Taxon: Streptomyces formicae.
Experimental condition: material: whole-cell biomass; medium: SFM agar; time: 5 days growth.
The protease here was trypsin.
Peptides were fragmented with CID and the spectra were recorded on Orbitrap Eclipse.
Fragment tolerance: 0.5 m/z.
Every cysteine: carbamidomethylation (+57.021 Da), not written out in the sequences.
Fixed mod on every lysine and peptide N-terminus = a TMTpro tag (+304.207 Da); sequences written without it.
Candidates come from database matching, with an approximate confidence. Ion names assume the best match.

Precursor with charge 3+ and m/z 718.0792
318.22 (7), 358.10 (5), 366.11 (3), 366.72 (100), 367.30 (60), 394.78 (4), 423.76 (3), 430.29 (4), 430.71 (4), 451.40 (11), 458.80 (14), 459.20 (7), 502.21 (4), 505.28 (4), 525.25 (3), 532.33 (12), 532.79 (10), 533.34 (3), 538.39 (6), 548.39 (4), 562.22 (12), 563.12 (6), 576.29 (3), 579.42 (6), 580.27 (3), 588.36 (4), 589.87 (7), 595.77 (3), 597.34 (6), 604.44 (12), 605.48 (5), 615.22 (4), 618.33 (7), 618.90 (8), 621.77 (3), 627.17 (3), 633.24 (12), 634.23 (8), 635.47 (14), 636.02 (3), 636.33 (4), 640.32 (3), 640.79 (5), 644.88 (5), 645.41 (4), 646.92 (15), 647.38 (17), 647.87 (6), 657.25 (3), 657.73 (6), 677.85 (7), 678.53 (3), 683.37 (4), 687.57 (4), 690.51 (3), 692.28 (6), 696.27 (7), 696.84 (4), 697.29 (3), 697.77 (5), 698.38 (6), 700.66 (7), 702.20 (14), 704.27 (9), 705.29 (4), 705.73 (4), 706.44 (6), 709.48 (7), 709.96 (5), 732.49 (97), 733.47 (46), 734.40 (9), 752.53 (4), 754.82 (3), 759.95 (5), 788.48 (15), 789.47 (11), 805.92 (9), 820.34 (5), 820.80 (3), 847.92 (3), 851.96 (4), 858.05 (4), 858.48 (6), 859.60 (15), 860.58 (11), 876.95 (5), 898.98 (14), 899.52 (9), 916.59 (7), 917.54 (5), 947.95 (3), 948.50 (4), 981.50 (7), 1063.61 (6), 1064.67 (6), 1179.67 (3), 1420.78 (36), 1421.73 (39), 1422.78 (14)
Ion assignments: 451.40 [y1] | 538.39 [y2] | 635.47 [y3] | 732.49 [y4] | 366.72 [y4²⁺] | 860.58 [y5] | 505.28 [b2] | 604.44 [b3] | 788.48 [b5] | 859.60 [b6] | 916.59 [b7] | 458.80 [b7²⁺] | 1063.61 [b8] | 532.33 [b8²⁺] | 589.87 [b9²⁺] | 646.92 [b11²⁺] | 1420.78 [b12] | 899.52 [y6-H2O] | 702.20 [b12-H2O²⁺] | 605.48 [b3 iso1] | 733.47 [y4 iso1] | 1421.73 [b12 iso1]
Proposed sequence: VTVIAAGFDGGQPPSK
ID confidence: very strong, 99%
Other candidates: none
PTMs: only the fixed ones
Formula: C85[13C]14H160N20[15N]4O28
Calculated mass: 2151.2185 Da
Error: -1.3 ppm
Share of listed intensity explained: 50%
Bond coverage: 12 of 15
Precursor neutral mass: 2151.216 Da